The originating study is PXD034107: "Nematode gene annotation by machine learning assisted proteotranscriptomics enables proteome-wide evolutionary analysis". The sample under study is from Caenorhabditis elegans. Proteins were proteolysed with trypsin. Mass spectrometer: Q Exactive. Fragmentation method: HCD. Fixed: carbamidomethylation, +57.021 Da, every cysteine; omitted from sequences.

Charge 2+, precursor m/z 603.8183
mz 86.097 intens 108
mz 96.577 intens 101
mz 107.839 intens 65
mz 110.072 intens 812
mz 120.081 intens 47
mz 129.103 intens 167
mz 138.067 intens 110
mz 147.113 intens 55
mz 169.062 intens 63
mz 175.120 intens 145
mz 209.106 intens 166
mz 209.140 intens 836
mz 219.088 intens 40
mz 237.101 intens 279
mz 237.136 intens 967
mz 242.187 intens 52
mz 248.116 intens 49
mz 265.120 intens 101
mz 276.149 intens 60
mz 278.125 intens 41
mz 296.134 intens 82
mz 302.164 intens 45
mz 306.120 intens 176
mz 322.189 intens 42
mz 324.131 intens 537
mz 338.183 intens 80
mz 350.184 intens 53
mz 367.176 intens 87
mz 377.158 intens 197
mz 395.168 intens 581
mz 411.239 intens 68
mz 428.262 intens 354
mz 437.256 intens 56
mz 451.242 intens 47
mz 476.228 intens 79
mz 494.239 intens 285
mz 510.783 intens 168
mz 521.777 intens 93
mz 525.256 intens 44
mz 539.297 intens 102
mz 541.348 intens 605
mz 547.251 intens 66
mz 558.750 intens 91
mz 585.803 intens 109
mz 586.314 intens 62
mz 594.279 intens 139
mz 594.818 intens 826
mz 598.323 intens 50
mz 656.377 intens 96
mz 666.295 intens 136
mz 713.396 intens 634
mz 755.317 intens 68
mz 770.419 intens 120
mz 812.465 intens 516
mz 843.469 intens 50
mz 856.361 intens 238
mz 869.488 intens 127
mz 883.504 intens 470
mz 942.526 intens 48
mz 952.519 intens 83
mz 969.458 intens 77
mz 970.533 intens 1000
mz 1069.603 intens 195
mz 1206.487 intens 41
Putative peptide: [Acetyl]-SGHAVGDIPGVR [highly likely]
Chemical formula: C51H83N17O17 | Calculated monoisotopic mass: 1205.6153 Da | Error: +5.6 ppm | Share of listed intensity explained: 55% | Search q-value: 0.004 | From protein: Small ribosomal subunit protein uS12 (rps-23, Q19877) | Position in protein: 108-119 | Order not fixed by the main ion series: P9-V11
Peak annotations:
* 594.818 = prec-H2O++
* 110.072 = Imm-H
* 713.396 = y7
* 541.348 = y5
* 395.168 = b4
* 324.131 = b3
* 812.465 = y8
* 883.504 = y9
* 428.262 = y4
* 494.239 = b5
* 377.158 = b4-H2O
* 306.120 = b3-H2O
* 510.783 = y10++
* 209.106 = int(HA)
* 175.120 = y1
* 666.295 = b7
* 86.097 = Imm-L/I
* 539.297 = y11++
* 656.377 = y6
* 367.176 = a4
* 296.134 = a3
* 476.228 = b5-H2O
* 411.239 = y4-NH3
* 169.062 = b2-H2O